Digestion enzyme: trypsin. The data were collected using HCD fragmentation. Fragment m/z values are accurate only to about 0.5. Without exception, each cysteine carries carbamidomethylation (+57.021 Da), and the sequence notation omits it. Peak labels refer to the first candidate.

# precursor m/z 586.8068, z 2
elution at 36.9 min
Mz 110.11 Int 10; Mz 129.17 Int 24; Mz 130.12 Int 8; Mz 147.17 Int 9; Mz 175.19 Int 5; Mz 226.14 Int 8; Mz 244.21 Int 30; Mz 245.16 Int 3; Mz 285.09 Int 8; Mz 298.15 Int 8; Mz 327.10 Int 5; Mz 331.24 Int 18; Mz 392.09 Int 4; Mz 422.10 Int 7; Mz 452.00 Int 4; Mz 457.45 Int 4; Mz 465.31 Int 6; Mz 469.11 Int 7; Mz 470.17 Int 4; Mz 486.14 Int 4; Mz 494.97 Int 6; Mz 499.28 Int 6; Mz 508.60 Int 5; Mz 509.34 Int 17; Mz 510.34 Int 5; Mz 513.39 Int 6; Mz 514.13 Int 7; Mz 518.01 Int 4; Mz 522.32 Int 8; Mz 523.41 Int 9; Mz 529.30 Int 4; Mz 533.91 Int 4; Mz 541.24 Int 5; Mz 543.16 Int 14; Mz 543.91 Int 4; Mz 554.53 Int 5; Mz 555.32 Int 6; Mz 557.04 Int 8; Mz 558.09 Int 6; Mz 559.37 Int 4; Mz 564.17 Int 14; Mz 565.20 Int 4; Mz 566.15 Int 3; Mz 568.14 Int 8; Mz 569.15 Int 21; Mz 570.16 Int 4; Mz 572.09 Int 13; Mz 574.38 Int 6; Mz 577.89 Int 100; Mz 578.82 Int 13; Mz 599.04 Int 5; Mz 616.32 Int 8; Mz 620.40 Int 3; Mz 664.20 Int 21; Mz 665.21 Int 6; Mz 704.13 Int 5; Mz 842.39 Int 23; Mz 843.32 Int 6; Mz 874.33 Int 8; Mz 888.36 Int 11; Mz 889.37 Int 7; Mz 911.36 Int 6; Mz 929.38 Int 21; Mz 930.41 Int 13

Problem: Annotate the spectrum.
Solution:
  147.17 y1 +K
  244.21 y2 +P
  331.24 y3 +S
  616.32 b5
  842.39 b7 +PE
  929.38 b8 +S
  129.17 y1-H2O
  226.14 y2-H2O
  911.36 b8-H2O
  285.09 a3
  577.89 precursor-H2O++
  843.32 b7 isotope
  930.41 b8 isotope

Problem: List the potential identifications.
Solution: SPQRFPESPK
ID confidence: 99%